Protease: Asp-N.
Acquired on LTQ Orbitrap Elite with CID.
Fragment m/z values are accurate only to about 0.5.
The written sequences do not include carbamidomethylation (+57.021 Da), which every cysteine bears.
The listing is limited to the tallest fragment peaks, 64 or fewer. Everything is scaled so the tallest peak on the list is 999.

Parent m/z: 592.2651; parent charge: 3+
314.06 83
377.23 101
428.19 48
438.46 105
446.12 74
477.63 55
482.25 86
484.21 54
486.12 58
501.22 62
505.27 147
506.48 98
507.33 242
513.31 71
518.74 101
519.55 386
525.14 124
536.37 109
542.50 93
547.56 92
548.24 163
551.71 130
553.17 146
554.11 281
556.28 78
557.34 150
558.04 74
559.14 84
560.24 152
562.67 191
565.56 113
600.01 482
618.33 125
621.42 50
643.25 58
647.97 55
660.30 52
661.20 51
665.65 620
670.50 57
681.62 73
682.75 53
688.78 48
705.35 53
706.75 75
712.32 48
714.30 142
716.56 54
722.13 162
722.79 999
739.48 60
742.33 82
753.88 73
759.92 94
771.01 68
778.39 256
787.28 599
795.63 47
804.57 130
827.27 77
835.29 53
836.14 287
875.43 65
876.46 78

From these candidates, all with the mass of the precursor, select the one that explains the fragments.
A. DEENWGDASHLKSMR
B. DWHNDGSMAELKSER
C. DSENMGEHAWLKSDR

C (DSENMGEHAWLKSDR).

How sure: 99%
Assignments: 722.79 = y12^2+, 665.65 = y11^2+, 787.28 = y13^2+, 600.01 = y10^2+, 554.11 = y14^3+, 560.24 = b5-NH3, 505.27 = y4, 804.57 = y6, 618.33 = y5, 525.14 = y13^3+, 438.46 = y7^2+, 377.23 = y3, 559.14 = b5-H2O, 314.06 = b3-H2O, 446.12 = b4, 875.43 = y7, 428.19 = b4-H2O